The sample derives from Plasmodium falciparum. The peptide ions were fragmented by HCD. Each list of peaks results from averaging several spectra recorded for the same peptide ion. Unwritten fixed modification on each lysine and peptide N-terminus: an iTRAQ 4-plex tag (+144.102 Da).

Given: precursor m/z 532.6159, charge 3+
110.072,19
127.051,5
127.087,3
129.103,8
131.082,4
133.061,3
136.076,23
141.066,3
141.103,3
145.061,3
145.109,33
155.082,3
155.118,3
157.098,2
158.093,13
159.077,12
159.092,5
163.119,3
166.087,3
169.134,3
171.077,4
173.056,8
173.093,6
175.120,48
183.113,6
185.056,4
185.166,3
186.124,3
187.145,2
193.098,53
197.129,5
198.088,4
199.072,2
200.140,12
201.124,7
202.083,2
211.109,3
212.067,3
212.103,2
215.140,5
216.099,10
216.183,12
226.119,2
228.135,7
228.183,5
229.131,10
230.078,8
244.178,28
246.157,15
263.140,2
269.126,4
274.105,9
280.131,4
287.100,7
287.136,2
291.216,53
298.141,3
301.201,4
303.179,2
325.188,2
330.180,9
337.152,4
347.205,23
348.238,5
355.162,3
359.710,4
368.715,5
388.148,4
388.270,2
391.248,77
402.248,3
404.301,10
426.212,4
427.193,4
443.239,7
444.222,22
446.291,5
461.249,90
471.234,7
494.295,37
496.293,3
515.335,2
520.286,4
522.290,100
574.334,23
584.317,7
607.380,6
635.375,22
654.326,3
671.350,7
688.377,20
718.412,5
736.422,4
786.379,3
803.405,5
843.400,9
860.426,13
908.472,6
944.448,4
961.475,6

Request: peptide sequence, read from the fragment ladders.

Precursor: m/z 532.6159; charge: 3+; neutral mass: 1594.826 Da.

Start at 19.018 (water plus a proton) and follow the y series from the C-terminus:
y1 175.120: +156.102 = R
y2 246.157: +71.037 = A
y3 347.205: +101.048 = T
y4 461.249: +114.044 = N
y5 574.334: +113.085 = L/I
y6 688.377: +114.043 = N
y7 803.405: +115.028 = D
y8 860.426: +57.021 = G
y9 961.475: +101.049 = T
Mass difference, last y ion to MH+: 634.36 = a stretch that the mass alone does not identify

Stepping through the b ions from the N-terminus, beginning from a proton (1.007):
b1 244.178: +243.171 = V with the terminal +144.10
b2 391.248: +147.070 = F
b3 522.290: +131.042 = M
b4 635.375: +113.085 = L/I
b5 736.422: +101.047 = T
b7 908.472: +172.050 = a gap consistent with D + G

The matched peptide reads VFMITGDNINTAR and has a calculated mass of 1594.826 Da. The masses do not tell L from I, so that choice is not read from the ladders.

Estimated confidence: very high, 99%
Fragment assignments: internal-TG-CO 131.082, internal-TG-H2O 141.066, internal-GD-CO 145.061, intact tag 145.109, internal-TA-H2O 155.082, y1-NH3 158.093, internal-TG 159.077, internal-GD 173.056, internal-TA 173.093, y1 175.120, internal-IT-CO 187.145, internal-IT-H2O 197.129, internal-NT-H2O 198.088, internal-NI-CO 200.140, internal-DN-CO 202.083, internal-IT 215.140, internal-NT 216.099, a1 216.183, internal-NI 228.135, y2-NH3 229.131, internal-DN 230.078, b1 244.178, y2 246.157, internal-NTA-H2O 269.126, internal-TGD 274.105, internal-GDN 287.100, internal-NTA 287.136, y3-NH3 330.180, y3 347.205, internal-TGDN 388.148, b2 391.248, y4-H2O 443.239, y4-NH3 444.222, y4 461.249, a3 494.295, b3 522.290, y5 574.334, a4 607.380, b4 635.375, y6-NH3 671.350, y6 688.377, b5-H2O 718.412, b5 736.422, y7-NH3 786.379, y7 803.405, y8-NH3 843.400, y8 860.426, b7 908.472, y9-NH3 944.448, y9 961.475